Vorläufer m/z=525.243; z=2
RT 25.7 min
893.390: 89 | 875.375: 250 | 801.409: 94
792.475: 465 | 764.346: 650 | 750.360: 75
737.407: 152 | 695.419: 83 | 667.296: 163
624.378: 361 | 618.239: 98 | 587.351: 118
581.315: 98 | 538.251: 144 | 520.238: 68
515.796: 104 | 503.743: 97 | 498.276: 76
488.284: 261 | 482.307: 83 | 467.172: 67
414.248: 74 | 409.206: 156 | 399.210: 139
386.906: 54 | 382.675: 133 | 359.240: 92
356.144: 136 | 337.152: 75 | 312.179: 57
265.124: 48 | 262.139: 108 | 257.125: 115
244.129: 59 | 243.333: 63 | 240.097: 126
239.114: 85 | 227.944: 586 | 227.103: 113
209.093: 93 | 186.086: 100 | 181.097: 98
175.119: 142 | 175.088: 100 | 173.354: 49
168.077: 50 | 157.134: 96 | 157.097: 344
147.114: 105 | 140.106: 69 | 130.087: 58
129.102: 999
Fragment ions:
ion	m/z
y1 +K	147.114
y2 +D	262.139
y3 +F	409.206
y4 +E	538.251
y5 +E	667.296
y6 +P	764.346
y6(2+)	382.675
y7 +E	893.390
b2 +GV	157.097
y1-17	130.087
y2-18	244.129
y4-18	520.238
y7-18	875.375
a2	129.102
internal EP-18	209.093
internal EP	227.103
internal EPE	356.144
internal PEEFD	618.239
Candidate sequences:
1. GVEPEEFDK, probability 99%
Mods: none
Molecular formula: C46H68N10O18
Calculated mass: 1048.4713 Da
Share of listed intensity explained: 46%
Cleavages seen: 7 of 8
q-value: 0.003
Neutral mass: 1048.471 Da
Order not fixed by the main ion series: G1-V2
Further peaks fit a co-eluting peptide: QGAPAPLPAAR, 2+, precursor 524.80. Ions: y1 175.119, b2 186.086, b3 257.125, y4 414.248, y6 624.378, y7 695.419, y8 792.475

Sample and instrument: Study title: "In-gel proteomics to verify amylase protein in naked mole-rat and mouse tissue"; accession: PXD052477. Organisms in this study: Mus musculus and Heterocephalus glaber. Sample conditions: extract: in-gel tryptic digest. Proteins were proteolysed with trypsin. How were the spectra acquired? On Orbitrap Exploris 480, using HCD.